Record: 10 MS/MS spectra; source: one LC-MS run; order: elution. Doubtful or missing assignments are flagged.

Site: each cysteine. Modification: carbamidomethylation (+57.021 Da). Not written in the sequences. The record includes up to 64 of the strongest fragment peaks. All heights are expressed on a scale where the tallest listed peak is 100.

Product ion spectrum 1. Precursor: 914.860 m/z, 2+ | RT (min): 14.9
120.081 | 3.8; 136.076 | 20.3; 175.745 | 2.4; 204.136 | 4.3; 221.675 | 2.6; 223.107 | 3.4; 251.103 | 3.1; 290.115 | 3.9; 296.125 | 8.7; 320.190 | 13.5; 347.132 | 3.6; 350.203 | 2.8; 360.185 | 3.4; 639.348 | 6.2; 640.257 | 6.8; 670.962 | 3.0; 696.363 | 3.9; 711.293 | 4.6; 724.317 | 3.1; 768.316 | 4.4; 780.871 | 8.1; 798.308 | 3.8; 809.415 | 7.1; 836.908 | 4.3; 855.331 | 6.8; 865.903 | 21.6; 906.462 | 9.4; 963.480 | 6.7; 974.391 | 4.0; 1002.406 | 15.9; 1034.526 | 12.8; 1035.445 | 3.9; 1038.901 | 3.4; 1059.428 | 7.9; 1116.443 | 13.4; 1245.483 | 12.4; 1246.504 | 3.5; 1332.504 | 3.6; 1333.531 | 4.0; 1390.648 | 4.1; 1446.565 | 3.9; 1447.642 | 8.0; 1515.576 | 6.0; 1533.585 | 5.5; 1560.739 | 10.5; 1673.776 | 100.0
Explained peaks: 120.08 (F immonium); 136.08 (Y immonium); 296.13 (y(3)); 711.29 (b(10)); 798.31 (b(11)); 855.33 (b(12)); 974.39 (y(11)); 1002.41 (b(13)); 1059.43 (b(14)); 1116.44 (b(15)); 1245.48 (b(16)); 1332.50 (b(17)); 1446.57 (b(19)); 1515.58 (b(20)-H2O); 1533.59 (b(20))
Top hit: GGSGGSHGGGSGFGGESGGSYGG (confidence 0.90)
Theoretical neutral mass: 1827.7044 Da; Bonds covered: 10 of 22; From protein: Keratin, type I cytoskeletal 9 (KRT9, P35527)

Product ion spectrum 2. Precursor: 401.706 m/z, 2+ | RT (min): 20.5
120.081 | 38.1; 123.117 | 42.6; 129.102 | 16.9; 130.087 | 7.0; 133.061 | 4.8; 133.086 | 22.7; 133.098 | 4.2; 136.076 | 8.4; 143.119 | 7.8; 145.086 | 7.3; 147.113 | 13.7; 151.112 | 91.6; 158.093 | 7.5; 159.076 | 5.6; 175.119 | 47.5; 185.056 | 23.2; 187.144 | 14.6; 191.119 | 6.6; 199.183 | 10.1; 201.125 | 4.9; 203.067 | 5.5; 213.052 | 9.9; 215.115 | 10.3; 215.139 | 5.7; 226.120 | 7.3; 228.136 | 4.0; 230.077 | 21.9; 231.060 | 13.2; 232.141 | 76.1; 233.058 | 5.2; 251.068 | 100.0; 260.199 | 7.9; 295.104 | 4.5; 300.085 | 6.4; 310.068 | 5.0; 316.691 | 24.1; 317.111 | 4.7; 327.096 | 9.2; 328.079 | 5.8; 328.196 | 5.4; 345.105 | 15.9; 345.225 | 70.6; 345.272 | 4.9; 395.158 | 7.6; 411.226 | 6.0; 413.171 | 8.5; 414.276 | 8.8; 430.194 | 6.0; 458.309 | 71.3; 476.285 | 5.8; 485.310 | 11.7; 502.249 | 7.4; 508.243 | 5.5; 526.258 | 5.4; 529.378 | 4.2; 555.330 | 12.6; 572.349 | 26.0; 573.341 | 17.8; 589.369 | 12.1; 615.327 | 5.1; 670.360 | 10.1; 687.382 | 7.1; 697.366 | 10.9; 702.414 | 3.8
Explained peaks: 158.09 (y(1)-NH3); 175.12 (y(1)); 213.05 (b(2)-NH3); 215.12 (y(2)-NH3); 230.08 (b(2)); 232.14 (y(2)); 317.11 (a(3)); 327.10 (b(3)-H2O); 328.08 (b(3)-NH3); 328.20 (y(3)-NH3); 345.11 (b(3)); 345.23 (y(3)); 458.31 (y(4)); 573.34 (y(5)); 687.38 (y(6))
Top hit: DNN(deam)LLGR (confidence 0.70) or DN(deam)NLLGR (confidence 0.30)

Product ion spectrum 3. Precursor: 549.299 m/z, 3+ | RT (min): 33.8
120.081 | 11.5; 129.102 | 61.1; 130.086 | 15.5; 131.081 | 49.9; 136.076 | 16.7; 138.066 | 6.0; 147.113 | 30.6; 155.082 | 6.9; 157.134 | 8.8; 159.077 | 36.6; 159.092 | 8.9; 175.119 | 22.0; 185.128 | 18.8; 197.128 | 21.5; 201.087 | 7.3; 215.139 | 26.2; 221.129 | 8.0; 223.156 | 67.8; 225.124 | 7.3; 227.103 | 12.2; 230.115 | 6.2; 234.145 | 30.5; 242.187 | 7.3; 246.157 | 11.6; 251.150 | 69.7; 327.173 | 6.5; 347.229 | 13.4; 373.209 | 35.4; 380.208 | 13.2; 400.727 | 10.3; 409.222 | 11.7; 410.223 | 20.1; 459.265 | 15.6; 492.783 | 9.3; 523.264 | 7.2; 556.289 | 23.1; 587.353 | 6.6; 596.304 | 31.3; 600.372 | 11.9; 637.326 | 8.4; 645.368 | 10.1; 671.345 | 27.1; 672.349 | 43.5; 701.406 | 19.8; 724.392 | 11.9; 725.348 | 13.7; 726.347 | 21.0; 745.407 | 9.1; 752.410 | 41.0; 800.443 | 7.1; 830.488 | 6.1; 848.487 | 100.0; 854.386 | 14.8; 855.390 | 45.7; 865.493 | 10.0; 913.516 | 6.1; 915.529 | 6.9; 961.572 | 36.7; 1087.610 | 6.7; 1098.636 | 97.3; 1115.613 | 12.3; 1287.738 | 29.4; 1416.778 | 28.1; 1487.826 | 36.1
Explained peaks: 129.10 (y(1)-H2O); 130.09 (y(1)-NH3); 131.08 (a(2)); 147.11 (y(1)); 159.08 (b(2)); 230.12 (b(3)); 373.21 (y(3)); 1087.61 (y(10)); 1287.74 (y(12)); 1416.78 (y(13)); 1487.83 (y(14))
Top hit: SAAETVTK(me)GGIMLPEK (confidence 0.35)

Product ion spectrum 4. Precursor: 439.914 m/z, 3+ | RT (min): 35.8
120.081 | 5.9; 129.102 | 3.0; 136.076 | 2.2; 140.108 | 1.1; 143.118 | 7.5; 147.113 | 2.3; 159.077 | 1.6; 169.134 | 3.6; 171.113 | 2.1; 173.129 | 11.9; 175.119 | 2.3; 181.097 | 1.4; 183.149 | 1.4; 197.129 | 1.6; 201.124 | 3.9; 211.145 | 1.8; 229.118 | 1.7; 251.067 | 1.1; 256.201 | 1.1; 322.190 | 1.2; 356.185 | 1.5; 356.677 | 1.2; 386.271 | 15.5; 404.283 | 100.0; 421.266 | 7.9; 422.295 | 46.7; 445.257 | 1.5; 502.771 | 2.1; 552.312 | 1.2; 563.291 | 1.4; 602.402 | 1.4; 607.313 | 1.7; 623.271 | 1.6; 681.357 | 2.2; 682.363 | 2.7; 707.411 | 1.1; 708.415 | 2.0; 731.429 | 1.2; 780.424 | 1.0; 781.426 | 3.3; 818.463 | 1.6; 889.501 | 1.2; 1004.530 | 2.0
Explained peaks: 129.10 (y(1)-H2O); 147.11 (y(1)); 173.13 (a(2)); 201.12 (b(2)); 445.26 (y(8)++); 502.77 (y(9)++); 731.43 (y(6)); 818.46 (y(7)); 889.50 (y(8)); 1004.53 (y(9))
Top hit: SLLDASEEAIK(me)K (confidence 0.25) or SLLDASE(me)EAIKK (confidence 0.05) or SLLDASEE(me)AIKK (confidence 0.05)

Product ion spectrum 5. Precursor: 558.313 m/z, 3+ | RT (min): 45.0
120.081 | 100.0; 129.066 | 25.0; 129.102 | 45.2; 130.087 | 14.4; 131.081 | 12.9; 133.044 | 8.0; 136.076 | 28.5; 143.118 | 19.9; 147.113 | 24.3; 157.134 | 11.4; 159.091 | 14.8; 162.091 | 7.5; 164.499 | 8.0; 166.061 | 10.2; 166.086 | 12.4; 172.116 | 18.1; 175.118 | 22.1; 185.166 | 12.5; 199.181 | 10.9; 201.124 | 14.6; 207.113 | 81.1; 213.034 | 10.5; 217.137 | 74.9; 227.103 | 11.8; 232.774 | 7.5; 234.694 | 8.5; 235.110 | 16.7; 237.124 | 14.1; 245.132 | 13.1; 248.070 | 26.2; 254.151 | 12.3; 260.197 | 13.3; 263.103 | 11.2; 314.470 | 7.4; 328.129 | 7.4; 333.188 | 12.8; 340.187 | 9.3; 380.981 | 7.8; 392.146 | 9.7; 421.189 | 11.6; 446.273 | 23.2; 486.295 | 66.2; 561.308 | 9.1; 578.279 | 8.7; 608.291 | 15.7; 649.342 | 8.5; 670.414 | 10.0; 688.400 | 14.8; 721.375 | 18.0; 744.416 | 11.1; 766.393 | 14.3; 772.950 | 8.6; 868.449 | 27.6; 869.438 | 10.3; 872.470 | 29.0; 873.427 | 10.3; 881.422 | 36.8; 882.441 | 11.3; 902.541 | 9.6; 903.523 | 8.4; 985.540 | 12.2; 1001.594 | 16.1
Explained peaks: 129.07 (b(2)); 175.12 (y(1)); 333.19 (y(3)); 446.27 (y(4)); 688.40 (y(6)); 744.42 (y(13)++); 772.95 (y(14)++); 902.54 (y(8)); 985.54 (b(10)); 1001.59 (y(9))
Top hit: GAGTNEK(me)VLTEIIASR (confidence 0.30) or GAGTNE(me)KVLTEIIASR (confidence 0.10)

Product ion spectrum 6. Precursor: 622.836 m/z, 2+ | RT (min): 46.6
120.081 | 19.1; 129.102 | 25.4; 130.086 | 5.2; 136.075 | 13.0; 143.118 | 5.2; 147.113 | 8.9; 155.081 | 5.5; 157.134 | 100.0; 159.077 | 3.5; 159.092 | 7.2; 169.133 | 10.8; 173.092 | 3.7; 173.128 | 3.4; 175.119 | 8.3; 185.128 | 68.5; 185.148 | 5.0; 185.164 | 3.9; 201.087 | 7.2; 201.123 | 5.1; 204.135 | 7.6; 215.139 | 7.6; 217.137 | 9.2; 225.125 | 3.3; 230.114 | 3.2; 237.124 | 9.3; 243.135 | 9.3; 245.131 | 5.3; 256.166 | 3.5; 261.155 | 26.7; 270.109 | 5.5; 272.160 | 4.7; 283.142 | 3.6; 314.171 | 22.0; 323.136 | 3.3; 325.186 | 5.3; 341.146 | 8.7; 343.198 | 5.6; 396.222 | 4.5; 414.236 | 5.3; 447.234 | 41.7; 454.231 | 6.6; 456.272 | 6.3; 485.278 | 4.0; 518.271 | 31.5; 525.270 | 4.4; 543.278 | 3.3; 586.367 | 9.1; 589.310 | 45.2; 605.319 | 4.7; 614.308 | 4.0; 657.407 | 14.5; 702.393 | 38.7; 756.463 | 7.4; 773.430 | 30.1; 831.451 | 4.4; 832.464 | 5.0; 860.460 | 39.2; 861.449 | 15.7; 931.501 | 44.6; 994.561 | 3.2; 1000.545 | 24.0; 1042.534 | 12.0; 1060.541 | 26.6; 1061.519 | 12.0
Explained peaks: 129.10 (y(1)-H2O); 130.09 (y(1)-NH3); 147.11 (y(1)); 157.13 (a(2)); 159.08 (int. AS); 159.09 (W immonium); 173.09 (int. Q(deam)A-CO); 185.13 (b(2)); 201.09 (int. Q(deam)A); 204.14 (y(2)); 215.14 (int. LQ(deam)-CO); 230.11 (int. ASA); 243.14 (int. LQ(deam)); 256.17 (int. ALA); 261.16 (y(3)); 272.16 (int. SAL); 314.17 (b(3)); 343.20 (int. ASAL); 447.23 (y(4)); 454.23 (b(5)-H2O); 518.27 (y(5)); 525.27 (b(6)-H2O); 543.28 (b(6)); 589.31 (y(6)); 702.39 (y(7)); 773.43 (y(8)); 860.46 (y(9)); 931.50 (y(10)); 1042.53 (y(11)-H2O); 1060.54 (y(11))
Top hit: ALQ(deam)ASALAAWGGK (confidence 0.99)
Theoretical neutral mass: 1243.6561 Da; Bonds covered: 11 of 12; From protein: Fructose-bisphosphate aldolase B (ALDOB, P05062)

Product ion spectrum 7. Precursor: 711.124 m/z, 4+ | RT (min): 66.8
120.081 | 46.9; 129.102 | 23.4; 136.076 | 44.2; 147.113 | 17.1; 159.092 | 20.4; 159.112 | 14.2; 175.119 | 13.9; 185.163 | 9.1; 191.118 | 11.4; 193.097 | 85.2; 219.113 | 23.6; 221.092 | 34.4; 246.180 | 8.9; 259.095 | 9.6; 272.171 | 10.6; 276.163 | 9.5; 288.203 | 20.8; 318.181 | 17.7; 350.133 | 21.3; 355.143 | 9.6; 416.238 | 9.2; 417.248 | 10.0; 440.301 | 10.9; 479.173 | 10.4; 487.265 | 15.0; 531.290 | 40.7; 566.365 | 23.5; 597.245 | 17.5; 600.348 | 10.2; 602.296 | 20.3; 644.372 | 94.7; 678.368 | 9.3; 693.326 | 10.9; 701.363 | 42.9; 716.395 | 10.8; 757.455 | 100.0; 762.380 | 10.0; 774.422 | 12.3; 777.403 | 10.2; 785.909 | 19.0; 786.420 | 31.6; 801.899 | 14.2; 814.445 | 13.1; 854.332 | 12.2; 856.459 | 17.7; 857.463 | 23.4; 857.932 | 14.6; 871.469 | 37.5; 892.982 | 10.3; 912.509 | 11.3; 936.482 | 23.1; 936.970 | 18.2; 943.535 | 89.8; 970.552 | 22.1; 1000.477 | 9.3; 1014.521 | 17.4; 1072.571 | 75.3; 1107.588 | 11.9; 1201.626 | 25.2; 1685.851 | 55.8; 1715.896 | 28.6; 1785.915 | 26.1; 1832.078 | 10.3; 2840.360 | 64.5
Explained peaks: 120.08 (F immonium); 159.09 (W immonium); 175.12 (y(1)); 272.17 (y(2)); 487.27 (y(4)); 600.35 (y(5)); 602.30 (b(5)); 678.37 (y(11)++); 701.36 (b(6)); 777.40 (y(13)-NH3++); 785.91 (y(13)++); 786.42 (y(6)); 814.45 (b(7)); 857.46 (y(7)); 871.47 (b(8)); 936.48 (b(17)++); 970.55 (b(9)); 1014.52 (y(18)++); 1107.59 (y(9)); 1685.85 (y(14))
Top hit: KLGCE(me)VLGVSVDSQFTHLAWINTPR (confidence 0.75) or K(me)LGCEVLGVSVDSQFTHLAWINTPR (confidence 0.15)
From protein: Peroxiredoxin-2 (PRDX2, P32119)

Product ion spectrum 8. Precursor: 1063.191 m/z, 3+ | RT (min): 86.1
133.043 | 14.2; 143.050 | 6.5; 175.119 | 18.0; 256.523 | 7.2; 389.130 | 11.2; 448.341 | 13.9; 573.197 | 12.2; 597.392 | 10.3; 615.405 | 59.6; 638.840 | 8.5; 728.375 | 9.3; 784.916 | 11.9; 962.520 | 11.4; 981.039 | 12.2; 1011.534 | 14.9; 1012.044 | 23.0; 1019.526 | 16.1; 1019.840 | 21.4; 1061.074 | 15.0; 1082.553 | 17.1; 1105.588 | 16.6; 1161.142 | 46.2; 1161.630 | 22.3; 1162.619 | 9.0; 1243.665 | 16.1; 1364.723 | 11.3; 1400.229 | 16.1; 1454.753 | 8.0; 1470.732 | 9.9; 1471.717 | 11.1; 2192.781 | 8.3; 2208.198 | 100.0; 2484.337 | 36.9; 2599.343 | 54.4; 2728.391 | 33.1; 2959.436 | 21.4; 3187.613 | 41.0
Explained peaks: 133.04 (C(cam) immonium); 175.12 (y(1)); 389.13 (b(3)); 573.20 (int. PCAED); 1011.53 (y(17)++); 1012.04 (y(17)++ isotope); 1061.07 (y(18)++); 1082.55 (y(9)); 1161.14 (y(20)++); 1364.72 (y(23)++); 1400.23 (y(24)++); 1454.75 (y(12)); 1471.72 (y(25)-NH3++); 2208.20 (y(19)); 2484.34 (y(21)); 2599.34 (y(22)); 2728.39 (y(23)); 2959.44 (y(25))
Top hit: MPCAEDYLSVVLNQLCVLHEK(me)TPVSDR (confidence 0.25) or MPCAEDYLSVVLNQLCVLHE(me)KTPVSDR (confidence 0.05)

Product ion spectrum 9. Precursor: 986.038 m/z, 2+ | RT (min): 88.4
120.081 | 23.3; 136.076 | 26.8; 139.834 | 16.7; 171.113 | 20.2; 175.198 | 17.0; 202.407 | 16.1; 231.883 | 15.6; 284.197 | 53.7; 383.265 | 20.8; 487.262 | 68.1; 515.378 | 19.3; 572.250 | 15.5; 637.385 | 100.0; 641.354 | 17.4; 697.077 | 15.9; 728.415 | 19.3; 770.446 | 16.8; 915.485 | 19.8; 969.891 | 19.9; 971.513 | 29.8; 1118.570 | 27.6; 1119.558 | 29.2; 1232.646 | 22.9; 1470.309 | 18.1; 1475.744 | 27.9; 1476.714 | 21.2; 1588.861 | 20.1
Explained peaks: 120.08 (F immonium); 171.11 (b(2)); 284.20 (b(3)); 383.27 (b(4)); 487.26 (y(4)); 728.42 (y(6)); 971.51 (y(8)); 1118.57 (y(9)); 1475.74 (y(12))
Top hit: AVIVIQ(deam)DIFGWQLPNTR (confidence 0.25) or AVIVIQDIFGWQ(deam)LPNTR (confidence 0.10)

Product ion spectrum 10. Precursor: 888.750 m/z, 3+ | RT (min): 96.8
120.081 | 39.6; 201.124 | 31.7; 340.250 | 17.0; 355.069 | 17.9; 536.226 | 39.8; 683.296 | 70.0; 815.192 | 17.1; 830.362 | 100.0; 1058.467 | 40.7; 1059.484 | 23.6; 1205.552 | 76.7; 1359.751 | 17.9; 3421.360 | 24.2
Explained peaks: 120.08 (F immonium); 201.12 (b(2)); 536.23 (y(4)); 683.30 (y(5)); 830.36 (y(6)); 1058.47 (y(8)); 1205.55 (y(9))
Top hit: SIYSLLMGSYNDIFDLFFSNCR picked at isotope +2 (confidence 0.90)
Theoretical neutral mass: 2661.2243 Da; Bonds covered: 6 of 21; From protein: UDP-glucuronosyltransferase 1A9 (UGT1A9, O60656)

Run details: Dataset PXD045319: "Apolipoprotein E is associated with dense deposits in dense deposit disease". Species sampled: Homo sapiens. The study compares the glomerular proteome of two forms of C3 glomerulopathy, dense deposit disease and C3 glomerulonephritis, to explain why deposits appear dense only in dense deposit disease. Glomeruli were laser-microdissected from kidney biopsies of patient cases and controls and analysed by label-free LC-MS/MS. The sample: material: laser-microdissected glomeruli (FFPE kidney biopsy). The proteins had been digested by trypsin.